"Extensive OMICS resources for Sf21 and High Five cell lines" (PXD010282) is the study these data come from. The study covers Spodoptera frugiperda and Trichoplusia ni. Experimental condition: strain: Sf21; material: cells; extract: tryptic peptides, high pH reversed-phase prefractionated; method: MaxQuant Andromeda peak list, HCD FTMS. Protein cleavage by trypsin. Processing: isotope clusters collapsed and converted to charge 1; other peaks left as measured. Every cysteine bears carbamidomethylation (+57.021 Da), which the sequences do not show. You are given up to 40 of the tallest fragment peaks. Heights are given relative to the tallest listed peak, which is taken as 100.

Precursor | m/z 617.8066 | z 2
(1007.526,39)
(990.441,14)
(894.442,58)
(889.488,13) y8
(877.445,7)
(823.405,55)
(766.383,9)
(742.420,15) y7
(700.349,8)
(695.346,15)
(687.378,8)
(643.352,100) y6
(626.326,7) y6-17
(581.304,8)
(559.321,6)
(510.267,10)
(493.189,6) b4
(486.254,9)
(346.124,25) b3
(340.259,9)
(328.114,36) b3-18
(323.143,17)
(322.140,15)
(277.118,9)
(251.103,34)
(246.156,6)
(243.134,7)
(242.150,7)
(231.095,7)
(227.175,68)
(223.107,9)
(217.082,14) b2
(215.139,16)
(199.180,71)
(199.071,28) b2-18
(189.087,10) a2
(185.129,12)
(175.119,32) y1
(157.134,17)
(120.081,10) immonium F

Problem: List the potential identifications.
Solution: DTEFVPSVANR, probability 99%

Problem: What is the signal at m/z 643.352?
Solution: m/z: 643.352 | Ion: y6 | Description: the last 6 residues (PSVANR), charge 1+

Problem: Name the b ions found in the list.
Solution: b2, b3 and b4.

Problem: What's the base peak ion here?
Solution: That's y6 at m/z 643.352, in other words the last 6 residues (PSVANR), charge 1+.

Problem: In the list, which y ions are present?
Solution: y1, y6, y7 and y8.